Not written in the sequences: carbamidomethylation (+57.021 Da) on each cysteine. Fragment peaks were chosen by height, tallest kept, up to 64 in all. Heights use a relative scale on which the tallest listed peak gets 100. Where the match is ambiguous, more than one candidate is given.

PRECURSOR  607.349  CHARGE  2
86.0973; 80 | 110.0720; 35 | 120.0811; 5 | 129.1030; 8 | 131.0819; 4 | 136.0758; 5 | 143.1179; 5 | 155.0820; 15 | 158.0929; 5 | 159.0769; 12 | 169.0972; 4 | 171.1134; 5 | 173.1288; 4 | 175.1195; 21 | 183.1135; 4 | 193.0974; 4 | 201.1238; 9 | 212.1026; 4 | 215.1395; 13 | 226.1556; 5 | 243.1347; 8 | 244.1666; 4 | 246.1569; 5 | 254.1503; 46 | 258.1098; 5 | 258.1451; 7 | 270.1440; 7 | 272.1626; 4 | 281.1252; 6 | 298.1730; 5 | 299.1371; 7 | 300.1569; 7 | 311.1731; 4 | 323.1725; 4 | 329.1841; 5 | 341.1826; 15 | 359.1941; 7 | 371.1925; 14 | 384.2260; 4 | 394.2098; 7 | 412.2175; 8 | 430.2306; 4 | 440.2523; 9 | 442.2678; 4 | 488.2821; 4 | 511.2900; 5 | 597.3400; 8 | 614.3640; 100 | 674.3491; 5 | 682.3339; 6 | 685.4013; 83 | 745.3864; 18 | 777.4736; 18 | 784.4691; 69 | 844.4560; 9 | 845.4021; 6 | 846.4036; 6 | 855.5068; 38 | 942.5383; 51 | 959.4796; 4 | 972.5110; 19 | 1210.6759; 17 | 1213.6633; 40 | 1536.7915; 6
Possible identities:
1) ASLSAVAPGTALR, almost certain
Mods: none
Bonds covered: 7 of 12
Organism: Streptomyces rimosus
Stretches of unproven order: A1-S2, P8-L12
Fragment ions: [(86.0973, "imm. L/I"), (131.0819, "a2+"), (143.1179, "int AV-CO"), (155.0820, "int PG"), (158.0929, "y1-NH3+"), (159.0769, "b2+"), (169.0972, "int AP"), (171.1134, "int AV"), (173.1288, "int SL-CO"), (175.1195, "y1+"), (183.1135, "int SL-H2O"), (201.1238, "int SL"), (244.1666, "a3+"), (254.1503, "b3-H2O+"), (258.1451, "int SAV"), (272.1626, "b3+"), (329.1841, "int SAVA"), (341.1826, "b4-H2O+"), (359.1941, "b4+"), (384.2260, "y8-NH3++"), (412.2175, "b5-H2O+"), (430.2306, "b5+"), (440.2523, "int PGTAL"), (511.2900, "b6-H2O+"), (597.3400, "y6-NH3+"), (614.3640, "y6+"), (685.4013, "y7+"), (784.4691, "y8+"), (855.5068, "y9+"), (942.5383, "y10+")]

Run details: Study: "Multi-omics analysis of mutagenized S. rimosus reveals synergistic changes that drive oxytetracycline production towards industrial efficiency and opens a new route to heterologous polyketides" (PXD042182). The sample analysed here came from Streptomyces rimosus subsp. rimosus. Experimental condition: material: cells. Enzyme used for proteolysis: trypsin. Spectrometer: Q Exactive HF. The software merged each recognised isotope cluster into one peak at charge 1.